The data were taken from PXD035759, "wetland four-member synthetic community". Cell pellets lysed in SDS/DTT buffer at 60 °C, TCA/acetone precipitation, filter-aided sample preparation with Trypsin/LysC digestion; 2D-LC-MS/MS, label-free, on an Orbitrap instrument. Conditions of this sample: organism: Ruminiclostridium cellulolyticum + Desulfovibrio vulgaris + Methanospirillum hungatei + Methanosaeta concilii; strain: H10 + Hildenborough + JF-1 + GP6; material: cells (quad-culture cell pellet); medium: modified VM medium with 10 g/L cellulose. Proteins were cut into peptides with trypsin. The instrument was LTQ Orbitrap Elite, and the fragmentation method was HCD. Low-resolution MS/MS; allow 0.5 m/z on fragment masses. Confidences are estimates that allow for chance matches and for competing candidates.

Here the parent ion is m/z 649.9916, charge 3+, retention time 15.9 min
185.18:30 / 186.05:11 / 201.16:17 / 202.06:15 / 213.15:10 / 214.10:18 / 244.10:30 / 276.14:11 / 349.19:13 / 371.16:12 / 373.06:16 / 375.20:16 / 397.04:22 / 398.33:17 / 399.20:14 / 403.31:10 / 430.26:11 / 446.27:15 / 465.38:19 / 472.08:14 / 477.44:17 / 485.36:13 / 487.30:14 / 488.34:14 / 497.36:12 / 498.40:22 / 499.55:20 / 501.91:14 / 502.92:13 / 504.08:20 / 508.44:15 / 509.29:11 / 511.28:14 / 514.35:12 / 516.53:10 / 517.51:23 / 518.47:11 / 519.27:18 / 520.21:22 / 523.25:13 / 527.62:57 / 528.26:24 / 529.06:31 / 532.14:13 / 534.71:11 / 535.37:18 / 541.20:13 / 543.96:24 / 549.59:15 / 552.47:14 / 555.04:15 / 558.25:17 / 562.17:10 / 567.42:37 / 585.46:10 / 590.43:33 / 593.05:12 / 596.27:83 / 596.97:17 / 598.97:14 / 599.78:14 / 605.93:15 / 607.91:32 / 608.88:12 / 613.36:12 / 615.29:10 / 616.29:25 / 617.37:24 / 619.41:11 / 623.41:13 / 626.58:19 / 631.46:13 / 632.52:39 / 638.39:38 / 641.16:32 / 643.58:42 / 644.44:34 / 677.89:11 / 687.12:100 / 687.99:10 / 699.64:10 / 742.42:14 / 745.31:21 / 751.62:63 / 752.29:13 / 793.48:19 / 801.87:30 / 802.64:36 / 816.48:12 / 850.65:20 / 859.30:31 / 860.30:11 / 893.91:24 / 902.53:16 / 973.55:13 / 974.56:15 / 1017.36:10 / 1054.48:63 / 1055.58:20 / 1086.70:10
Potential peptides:
- GSSNTESAQLNN[Deamidated]KVAAVEK | about even, 55%
- GSSNTESAQLN[Deamidated]NKVAAVEK | less likely, 30%
Same sequence; the site is what is uncertain.
From protein: Translation initiation factor IF-2 (infB, B8I6E7) | Observed mass: 1946.953 Da
Fragment assignments, taking the likeliest candidate: 276.14 -> y2 +EK, 375.20 -> y3 +V, 446.27 -> y4 +A, 616.29 -> y6 +VA, 859.30 -> y8 +N[Deamidated]K, 973.55 -> y9 +N, 487.30 -> y9^2, 1086.70 -> y10 +L, 543.96 -> y10^2, 607.91 -> y11^2 +Q, 643.58 -> y12^2 +A, 687.12 -> y13^2 +S, 801.87 -> y15^2 +TE, 902.53 -> y17^2 +SN, 488.34 -> b10^2, 751.62 -> y14^2 or b15^2, 860.30 -> y8+i